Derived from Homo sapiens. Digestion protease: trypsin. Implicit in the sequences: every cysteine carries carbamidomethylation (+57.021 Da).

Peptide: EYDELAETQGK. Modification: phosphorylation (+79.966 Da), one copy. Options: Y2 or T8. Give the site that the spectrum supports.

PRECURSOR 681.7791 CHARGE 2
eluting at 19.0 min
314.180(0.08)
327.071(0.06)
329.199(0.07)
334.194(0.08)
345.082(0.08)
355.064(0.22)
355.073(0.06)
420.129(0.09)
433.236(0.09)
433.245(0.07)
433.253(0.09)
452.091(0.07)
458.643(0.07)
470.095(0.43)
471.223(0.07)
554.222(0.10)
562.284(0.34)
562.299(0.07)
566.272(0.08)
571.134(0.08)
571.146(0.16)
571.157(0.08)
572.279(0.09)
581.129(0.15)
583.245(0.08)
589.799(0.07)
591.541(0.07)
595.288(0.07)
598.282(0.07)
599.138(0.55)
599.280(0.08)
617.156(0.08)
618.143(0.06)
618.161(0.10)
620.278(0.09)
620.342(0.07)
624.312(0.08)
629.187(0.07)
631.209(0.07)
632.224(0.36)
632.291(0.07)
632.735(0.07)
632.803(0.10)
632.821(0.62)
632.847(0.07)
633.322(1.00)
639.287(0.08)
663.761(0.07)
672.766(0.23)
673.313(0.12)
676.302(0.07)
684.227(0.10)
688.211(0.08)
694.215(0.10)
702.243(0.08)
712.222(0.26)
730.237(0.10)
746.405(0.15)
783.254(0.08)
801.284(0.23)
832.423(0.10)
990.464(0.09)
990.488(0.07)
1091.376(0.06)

For y5 at 562.284, y6 at 633.322 and b6 at 801.284, Y2 gives a match and placement on T8 gives none. EY(ph)DELAETQGK, with Y2 as the site.

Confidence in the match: 99%
Peak annotations: 433.245 y4, 562.284 y5, 633.322 y6, 746.405 y7, 990.464 y9, 617.156 b4, 730.237 b5, 801.284 b6, 355.073 b2-H2O, 470.095 b3-H2O, 599.138 b4-H2O, 712.222 b5-H2O, 783.254 b6-H2O, 345.082 a2, 702.243 a5, 672.766 precursor-H2O^2